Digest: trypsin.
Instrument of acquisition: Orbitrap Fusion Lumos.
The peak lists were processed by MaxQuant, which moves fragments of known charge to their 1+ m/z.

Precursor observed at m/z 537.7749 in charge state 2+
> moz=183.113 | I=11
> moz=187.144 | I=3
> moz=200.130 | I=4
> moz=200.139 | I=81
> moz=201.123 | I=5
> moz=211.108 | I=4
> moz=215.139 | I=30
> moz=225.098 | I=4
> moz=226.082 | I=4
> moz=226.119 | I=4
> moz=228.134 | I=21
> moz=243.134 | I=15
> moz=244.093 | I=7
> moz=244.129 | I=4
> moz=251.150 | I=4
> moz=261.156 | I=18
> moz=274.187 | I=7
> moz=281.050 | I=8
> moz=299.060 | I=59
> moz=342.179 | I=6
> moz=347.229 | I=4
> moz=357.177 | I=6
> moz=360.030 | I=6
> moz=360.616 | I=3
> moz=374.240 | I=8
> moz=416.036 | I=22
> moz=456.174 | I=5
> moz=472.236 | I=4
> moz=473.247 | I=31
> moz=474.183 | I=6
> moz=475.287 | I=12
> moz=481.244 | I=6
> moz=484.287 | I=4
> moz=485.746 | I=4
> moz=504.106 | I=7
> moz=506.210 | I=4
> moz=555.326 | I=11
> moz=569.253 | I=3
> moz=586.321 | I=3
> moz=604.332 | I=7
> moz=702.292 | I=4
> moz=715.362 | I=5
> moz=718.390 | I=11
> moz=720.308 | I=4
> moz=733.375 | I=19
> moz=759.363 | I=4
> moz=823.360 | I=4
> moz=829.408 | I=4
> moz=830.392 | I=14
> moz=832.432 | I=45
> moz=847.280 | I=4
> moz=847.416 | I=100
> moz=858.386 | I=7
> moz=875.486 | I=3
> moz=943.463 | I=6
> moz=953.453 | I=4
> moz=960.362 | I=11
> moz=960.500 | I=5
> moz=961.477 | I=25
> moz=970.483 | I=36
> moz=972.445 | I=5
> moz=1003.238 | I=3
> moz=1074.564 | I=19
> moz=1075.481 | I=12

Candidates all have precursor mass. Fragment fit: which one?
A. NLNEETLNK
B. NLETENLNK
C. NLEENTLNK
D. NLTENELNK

A: NLNEETLNK. Counting the matched b and y ions gives 9 for A, 6 for B, 7 for C and 5 for D.

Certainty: near certain
Assigned peaks: y2 at 261.16, y3 at 374.24, y4 at 475.29, y5 at 604.33, y6 at 733.38, y7 at 847.42, y8 at 960.50, b2 at 228.13, b3 at 342.18, y2-NH3 at 244.13, y5-H2O at 586.32, y6-H2O at 715.36, y7-H2O at 829.41, y7-NH3 at 830.39, y8-NH3++ at 472.24, b2-NH3 at 211.11, a2 at 200.14, internal LNE at 357.18, internal NEET at 474.18